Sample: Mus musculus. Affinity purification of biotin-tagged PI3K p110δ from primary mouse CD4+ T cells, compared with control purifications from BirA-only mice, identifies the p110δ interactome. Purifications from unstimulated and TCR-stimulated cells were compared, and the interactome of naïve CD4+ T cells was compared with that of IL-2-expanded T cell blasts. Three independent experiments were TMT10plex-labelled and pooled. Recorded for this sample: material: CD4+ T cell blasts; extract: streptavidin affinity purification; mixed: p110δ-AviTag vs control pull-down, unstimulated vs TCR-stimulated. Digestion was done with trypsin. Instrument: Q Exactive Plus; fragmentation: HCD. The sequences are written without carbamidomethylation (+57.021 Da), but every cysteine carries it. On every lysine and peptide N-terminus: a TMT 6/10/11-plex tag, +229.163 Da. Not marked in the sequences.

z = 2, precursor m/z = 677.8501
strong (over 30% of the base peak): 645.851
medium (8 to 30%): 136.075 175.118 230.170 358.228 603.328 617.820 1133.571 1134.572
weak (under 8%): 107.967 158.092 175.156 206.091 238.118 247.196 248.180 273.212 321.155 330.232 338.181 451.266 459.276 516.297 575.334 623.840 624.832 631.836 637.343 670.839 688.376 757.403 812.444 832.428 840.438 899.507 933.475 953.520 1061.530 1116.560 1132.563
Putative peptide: QTGSPGM(+15.99)IYR [99%]
Modifications: oxidation on M7
Formula: C55[13C]4H96N15[15N]O18S
Monoisotopic mass: 1353.6914 Da
Matched intensity: 75%
Protein: Voltage-gated potassium channel subunit beta-2 (Kcnab2, Q3UPV6)
Protein positions: 17-26
Precursor neutral mass: 1353.686 Da
Peak labels: {"136.075": "Y immonium", "158.092": "y1-17", "175.118": "y1", "230.170": "cleaved tag", "321.155": "y2-17", "330.232": "a1", "338.181": "y2", "358.228": "b1", "451.266": "y3", "459.276": "b2", "516.297": "b3", "575.334": "a4", "603.328": "b4", "645.851": "prec-64^2", "688.376": "y6-64", "757.403": "b6", "832.428": "y8-64", "840.438": "b7-64", "933.475": "y9-64", "953.520": "b8-64"}